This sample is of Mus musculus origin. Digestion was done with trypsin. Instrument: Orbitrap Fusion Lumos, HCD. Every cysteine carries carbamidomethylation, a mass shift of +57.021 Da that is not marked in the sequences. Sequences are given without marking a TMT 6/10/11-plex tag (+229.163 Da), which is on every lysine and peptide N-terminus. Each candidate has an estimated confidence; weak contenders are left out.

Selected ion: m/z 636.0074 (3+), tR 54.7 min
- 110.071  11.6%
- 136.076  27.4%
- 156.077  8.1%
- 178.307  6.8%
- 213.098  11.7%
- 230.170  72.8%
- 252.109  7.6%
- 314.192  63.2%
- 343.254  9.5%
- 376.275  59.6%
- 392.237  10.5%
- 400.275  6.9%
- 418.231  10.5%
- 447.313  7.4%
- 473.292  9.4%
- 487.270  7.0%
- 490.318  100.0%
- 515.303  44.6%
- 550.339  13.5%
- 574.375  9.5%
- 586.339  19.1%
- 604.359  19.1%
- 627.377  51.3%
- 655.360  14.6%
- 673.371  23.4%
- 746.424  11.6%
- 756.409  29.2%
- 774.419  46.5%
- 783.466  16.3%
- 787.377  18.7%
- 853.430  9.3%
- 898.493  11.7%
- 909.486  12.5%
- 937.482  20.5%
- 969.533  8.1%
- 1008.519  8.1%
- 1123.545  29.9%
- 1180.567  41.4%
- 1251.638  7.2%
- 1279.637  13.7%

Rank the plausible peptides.
LGDASTYADGVHNK
Assignment confidence: 0.99

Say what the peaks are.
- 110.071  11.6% imm(H)
- 136.076  27.4% imm(Y)
- 156.077  8.1% ?
- 178.307  6.8% ?
- 213.098  11.7% ?
- 230.170  72.8% tag ion
- 252.109  7.6% internal HN
- 314.192  63.2% y(3)++
- 343.254  9.5% b(1)+
- 376.275  59.6% y(1)+
- 392.237  10.5% y(5)++
- 400.275  6.9% b(2)+
- 418.231  10.5% ?
- 447.313  7.4% ?
- 473.292  9.4% y(2)-NH3+
- 487.270  7.0% ?
- 490.318  100.0% y(2)+
- 515.303  44.6% b(3)+
- 550.339  13.5% ?
- 574.375  9.5% ?
- 586.339  19.1% b(4)+
- 604.359  19.1% ?
- 627.377  51.3% y(3)+
- 655.360  14.6% b(5)-H2O+
- 673.371  23.4% b(5)+
- 746.424  11.6% a(6)+
- 756.409  29.2% b(6)-H2O+
- 774.419  46.5% b(6)+
- 783.466  16.3% y(5)+
- 787.377  18.7% ?
- 853.430  9.3% ?
- 898.493  11.7% y(6)+
- 909.486  12.5% a(7)+
- 937.482  20.5% b(7)+
- 969.533  8.1% y(7)+
- 1008.519  8.1% b(8)+
- 1123.545  29.9% b(9)+
- 1180.567  41.4% b(10)+
- 1251.638  7.2% a(11)+
- 1279.637  13.7% b(11)+

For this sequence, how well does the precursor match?
m/z calculated: 636.0072. Resulting error: +0.3 ppm.

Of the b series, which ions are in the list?
b1, b2, b3, b4, b5, b6, b7, b8, b9, b10 and b11.

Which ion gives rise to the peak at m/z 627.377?
m/z 627.377, ion y(3)+, the last 3 residues (HNK), charge 1+.

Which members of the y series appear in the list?
y1, y2, y3, y5, y6 and y7.